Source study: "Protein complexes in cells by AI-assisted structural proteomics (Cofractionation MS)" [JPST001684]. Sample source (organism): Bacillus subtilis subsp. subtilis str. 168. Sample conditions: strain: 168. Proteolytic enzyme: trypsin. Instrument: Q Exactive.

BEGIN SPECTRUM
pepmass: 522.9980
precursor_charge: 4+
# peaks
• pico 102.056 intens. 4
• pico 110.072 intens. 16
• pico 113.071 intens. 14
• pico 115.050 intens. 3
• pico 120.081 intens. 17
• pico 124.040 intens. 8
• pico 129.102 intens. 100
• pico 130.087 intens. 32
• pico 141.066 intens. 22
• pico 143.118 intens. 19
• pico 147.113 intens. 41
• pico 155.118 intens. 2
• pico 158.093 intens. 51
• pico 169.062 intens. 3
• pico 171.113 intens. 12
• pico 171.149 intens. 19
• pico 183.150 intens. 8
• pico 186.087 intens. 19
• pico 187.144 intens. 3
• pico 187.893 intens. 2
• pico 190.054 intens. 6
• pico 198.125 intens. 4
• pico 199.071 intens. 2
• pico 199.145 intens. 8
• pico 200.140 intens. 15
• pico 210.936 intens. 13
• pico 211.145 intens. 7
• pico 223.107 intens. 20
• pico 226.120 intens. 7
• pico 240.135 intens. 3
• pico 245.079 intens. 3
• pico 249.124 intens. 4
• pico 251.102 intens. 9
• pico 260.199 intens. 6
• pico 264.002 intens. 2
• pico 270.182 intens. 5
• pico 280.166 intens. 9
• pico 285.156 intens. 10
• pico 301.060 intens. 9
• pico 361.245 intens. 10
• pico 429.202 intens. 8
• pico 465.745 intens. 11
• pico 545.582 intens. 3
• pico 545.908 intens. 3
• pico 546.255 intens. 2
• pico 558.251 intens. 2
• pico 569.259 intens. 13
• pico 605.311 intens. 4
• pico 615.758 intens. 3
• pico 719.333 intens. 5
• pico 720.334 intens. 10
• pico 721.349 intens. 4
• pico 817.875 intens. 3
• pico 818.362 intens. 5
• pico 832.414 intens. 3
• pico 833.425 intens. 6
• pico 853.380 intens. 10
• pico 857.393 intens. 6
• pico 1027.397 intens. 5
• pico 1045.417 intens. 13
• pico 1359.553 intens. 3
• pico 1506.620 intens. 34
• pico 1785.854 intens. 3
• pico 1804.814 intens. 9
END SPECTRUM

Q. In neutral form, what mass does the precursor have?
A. Evaluating 4 × (m/z − 1.00728) gives 2087.963 Da.

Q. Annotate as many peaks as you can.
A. 102.056 (immonium E) | 110.072 (immonium H) | 120.081 (immonium F) | 129.102 (y_1-H2O) | 130.087 (y_1-NH3) | 143.118 (int. AV-CO) | 147.113 (y_1) | 158.093 (a_2) | 169.062 (b_2-NH3) | 171.113 (int. AV) | 171.149 (int. VV-CO) | 186.087 (b_2) | 199.145 (int. VV) | 200.140 (int. AK) | 245.079 (int. ED) | 260.199 (y_2) | 270.182 (int. AVV) | 285.156 (b_3) | 361.245 (y_3) | 429.202 (y_7(2+)) | 545.582 (y_13(3+)) | 558.251 (y_9(2+)) | 569.259 (y_14(3+)) | 605.311 (y_5) | 615.758 (y_10(2+)) | 720.334 (y_6) | 817.875 (y_13(2+)) | 853.380 (y_14(2+)) | 857.393 (y_7) | 1359.553 (y_11) | 1506.620 (y_12) | 1804.814 (y_15)

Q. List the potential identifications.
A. NAVVAKFEDEEHDEDTIK
Certainty: very high, 99%

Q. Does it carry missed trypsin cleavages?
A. Missed sites: 1, after K6.

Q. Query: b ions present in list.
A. b2 and b3.

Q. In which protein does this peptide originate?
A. Polyribonucleotide nucleotidyltransferase (pnp, P50849), residues 275 to 292.